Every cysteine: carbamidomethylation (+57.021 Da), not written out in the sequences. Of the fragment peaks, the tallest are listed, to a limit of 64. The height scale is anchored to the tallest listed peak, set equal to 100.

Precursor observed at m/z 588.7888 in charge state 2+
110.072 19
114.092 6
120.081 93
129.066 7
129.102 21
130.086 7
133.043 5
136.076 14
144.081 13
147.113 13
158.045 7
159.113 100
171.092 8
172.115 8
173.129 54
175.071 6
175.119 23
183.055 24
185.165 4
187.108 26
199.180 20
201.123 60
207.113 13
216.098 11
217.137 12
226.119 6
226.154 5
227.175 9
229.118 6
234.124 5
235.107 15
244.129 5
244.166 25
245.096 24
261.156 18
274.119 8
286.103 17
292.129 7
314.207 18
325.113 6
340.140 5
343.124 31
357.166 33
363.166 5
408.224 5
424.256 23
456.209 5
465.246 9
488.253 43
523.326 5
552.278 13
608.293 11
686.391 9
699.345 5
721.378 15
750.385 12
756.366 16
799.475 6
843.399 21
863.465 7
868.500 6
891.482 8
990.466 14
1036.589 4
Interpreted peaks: 147.113 (y1), 261.156 (y2), 408.224 (y3), 465.246 (y4), 552.278 (y5), 699.345 (y6), 756.366 (y7), 843.399 (y8), 990.466 (y9), 187.108 (b2), 129.102 (y1-H2O), 130.086 (y1-NH3), 244.129 (y2-NH3), 159.113 (a2), 274.119 (int. FSG-H2O), 292.129 (int. FSG), 120.081 (imm. F)
Proposed peptide: SVFSGFSGFNK
Est. probability: 0.99
Modifications: none; Calculated monoisotopic mass: 1175.5611 Da; Precursor error: +1.6 ppm; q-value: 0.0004; Residues the ladder does not order: S1-V2

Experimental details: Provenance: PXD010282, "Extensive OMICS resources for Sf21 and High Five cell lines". The study covers Spodoptera frugiperda and Trichoplusia ni. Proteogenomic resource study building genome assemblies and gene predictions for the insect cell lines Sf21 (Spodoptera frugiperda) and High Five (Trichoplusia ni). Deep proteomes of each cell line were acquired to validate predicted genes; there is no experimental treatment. Recorded for this sample: strain: Sf21; material: cells; extract: tryptic peptides, high pH reversed-phase prefractionated; method: MaxQuant Andromeda peak list, HCD FTMS. Proteolytic enzyme: trypsin. Multiply charged fragments may be listed at their singly charged m/z, since the data were charge-deconvoluted.